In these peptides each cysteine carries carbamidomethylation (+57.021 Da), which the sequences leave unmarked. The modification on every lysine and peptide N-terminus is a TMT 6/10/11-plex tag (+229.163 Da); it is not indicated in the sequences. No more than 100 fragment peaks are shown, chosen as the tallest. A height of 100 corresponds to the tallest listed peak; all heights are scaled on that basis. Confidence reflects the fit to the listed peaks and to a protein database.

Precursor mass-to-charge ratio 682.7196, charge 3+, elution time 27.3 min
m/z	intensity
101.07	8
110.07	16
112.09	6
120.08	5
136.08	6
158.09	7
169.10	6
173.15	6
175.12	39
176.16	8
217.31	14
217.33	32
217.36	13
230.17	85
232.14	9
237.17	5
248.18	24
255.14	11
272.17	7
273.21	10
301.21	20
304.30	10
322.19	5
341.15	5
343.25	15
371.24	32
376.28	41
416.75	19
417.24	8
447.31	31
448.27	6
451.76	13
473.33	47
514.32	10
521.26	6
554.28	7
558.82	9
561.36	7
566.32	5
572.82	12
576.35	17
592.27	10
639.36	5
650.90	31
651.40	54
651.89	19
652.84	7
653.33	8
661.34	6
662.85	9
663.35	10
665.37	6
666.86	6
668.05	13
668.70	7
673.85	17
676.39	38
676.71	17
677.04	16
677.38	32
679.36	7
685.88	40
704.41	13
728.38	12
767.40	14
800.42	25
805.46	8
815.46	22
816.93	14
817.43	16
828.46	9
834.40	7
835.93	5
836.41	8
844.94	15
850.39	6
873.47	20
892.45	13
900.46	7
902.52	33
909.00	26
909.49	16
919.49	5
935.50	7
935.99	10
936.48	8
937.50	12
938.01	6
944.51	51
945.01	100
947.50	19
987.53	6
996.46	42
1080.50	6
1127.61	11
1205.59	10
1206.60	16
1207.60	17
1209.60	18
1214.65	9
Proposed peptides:
- AFLDRPSQPTQEAK: 0.99
Mods: only the fixed ones | Molecular formula: C85[13C]8H150N22[15N]2O27 | Precursor error: +2.8 ppm | Matched intensity: 36% | Bonds covered: 11 of 13 | Protein match: Thioredoxin-interacting protein (Txnip, Q5M7W1) | Location: 127-140 | Organism: Rattus norvegicus | Residues whose order the peaks leave open: P6-Q8
Labelled peaks: 101.07 Imm-Q, 112.09 Imm-R-NH3, 120.08 Imm-F, 230.17 cleaved tag, 273.21 a(1), 301.21 b(1), 376.28 y(1), 416.75 b(5) 2+, 447.31 y(2), 448.27 b(2), 451.76 y(6) 2+, 561.36 b(3), 572.82 b(8) 2+, 576.35 y(3), 662.85 b(10)-H2O 2+, 663.35 b(10)-NH3 2+, 676.39 b(4), 676.71 precursor-H2O 3+, 677.04 precursor-NH3 3+, 677.38 y(10)-NH3 2+, 685.88 y(10) 2+, 704.41 y(4), 800.42 b(12) 2+, 805.46 y(5), 815.46 b(5)-NH3, 835.93 b(13) 2+, 873.47 y(13) 2+, 902.52 y(6), 1127.61 b(8)-NH3, 1214.65 y(9)

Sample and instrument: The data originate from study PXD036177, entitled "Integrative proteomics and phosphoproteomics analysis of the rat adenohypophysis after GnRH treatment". The sample is from Rattus norvegicus. Recorded for this sample: material: adenohypophysis; multiplexed conditions: negative control and GnRH (gonadorelin) treated. Enzyme: trypsin. The mass spectrometer used was Q Exactive HF, with HCD as the fragmentation method.